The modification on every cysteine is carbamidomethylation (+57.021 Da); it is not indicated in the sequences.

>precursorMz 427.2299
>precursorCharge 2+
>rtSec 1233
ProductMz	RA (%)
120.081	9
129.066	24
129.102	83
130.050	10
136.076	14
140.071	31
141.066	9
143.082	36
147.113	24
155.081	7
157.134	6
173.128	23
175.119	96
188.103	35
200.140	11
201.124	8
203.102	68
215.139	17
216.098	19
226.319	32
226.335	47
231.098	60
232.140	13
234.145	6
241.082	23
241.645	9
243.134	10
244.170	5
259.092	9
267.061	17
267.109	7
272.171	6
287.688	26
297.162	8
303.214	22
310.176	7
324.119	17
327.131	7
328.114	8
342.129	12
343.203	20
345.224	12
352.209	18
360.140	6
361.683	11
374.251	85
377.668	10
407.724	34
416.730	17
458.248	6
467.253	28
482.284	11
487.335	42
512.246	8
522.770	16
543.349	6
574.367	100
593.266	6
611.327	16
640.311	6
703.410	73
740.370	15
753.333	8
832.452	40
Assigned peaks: 175.119 is y1+ | 232.140 is y2+ | 345.224 is y3+ | 482.284 is y4+ | 241.645 is y4++ | 611.327 is y5+ | 740.370 is y6+ | 243.134 is b2+ | 297.162 is y5-H2O++ | 361.683 is y6-H2O++ | 215.139 is a2+
Rank 1: LEEHLGR
Probability: 90%
PTMs: none
Calculated mass: 852.4454 Da
Explained intensity: 15%
Bonds covered: 6 of 6
Protein match: Coronin-1B (Coro1b, O89046)
Neutral mass: 852.445 Da
Probable co-eluting peptide: NTETEESLAKR (3+), giving 216.098 is b2+ | 303.214 is y2+ | 374.251 is y3+ | 487.335 is y4+ | 574.367 is y5+ | 703.410 is y6+ | 832.452 is y7+

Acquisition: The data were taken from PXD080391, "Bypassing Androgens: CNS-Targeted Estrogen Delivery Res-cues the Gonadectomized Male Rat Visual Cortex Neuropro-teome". Derived from Rattus norvegicus. Conditions of this sample: strain: Brown Norway; material: visual cortex; treatment: orchiectomy. Proteolysis was carried out with trypsin. MS instrument: Orbitrap Exploris 480.